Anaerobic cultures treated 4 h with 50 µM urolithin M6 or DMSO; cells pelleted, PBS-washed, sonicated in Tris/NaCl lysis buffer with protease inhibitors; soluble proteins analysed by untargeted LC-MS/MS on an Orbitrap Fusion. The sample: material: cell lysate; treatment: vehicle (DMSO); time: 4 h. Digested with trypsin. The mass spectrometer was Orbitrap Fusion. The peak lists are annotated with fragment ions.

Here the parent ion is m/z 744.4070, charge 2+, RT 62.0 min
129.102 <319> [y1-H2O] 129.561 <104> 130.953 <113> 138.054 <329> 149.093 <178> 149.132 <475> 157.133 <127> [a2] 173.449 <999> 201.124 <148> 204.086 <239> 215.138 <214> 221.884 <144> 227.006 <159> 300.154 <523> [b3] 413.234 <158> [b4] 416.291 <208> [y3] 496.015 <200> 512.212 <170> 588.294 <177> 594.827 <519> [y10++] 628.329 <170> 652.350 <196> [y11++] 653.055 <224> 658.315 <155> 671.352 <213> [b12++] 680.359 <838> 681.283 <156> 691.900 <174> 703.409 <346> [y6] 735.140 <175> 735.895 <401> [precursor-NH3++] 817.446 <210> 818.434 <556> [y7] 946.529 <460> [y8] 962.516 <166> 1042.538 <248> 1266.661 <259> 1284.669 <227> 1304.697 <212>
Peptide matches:
* AIDLEKDSAELRK | confident
Modifications: none
Calculated mass: 1486.7991 Da
Protein match: DNA-directed RNA polymerase subunit beta' (rpoC, C0D8B5)
Organism: [Clostridium] asparagiforme
Neutral mass: 1486.799 Da